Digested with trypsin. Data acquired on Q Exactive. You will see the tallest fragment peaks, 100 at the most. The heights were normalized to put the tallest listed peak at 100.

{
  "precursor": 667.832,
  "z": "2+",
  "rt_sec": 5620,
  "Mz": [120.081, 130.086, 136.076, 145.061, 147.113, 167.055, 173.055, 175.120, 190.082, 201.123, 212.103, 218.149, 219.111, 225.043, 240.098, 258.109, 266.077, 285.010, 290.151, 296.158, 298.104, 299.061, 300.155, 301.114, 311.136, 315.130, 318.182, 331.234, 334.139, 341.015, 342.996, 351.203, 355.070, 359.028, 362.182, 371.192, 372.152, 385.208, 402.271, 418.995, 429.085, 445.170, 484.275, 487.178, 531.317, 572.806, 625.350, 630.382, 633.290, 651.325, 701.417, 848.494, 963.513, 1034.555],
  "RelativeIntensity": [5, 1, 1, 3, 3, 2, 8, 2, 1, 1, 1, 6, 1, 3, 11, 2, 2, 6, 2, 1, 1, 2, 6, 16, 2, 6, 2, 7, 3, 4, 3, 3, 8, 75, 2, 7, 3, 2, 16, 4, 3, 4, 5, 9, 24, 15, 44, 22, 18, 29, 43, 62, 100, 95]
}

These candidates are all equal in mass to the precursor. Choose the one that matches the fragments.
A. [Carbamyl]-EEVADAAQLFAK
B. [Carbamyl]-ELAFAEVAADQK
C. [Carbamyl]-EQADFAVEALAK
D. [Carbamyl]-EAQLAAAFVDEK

[Carbamyl]-EQADFAVEALAK, option C. Looking at matched b and y ions, we get 3 for A, 2 for B, 14 for C and 4 for D.

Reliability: 0.90
Fragment assignments: 120.081 -> F immonium, 130.086 -> y1-NH3, 145.061 -> a1, 147.113 -> y1, 173.055 -> b1, 201.123 -> y2-NH3, 218.149 -> y2, 219.111 -> internal FA, 300.155 -> internal AVE, 301.114 -> b2, 315.130 -> internal QAD, 318.182 -> internal FAV, 331.234 -> y3, 334.139 -> internal ADF, 371.192 -> internal AVEA, 372.152 -> b3, 385.208 -> internal EALA, 402.271 -> y4, 487.178 -> b4, 531.317 -> y5, 572.806 -> y11-H2O(2+), 630.382 -> y6, 701.417 -> y7, 848.494 -> y8, 963.513 -> y9, 1034.555 -> y10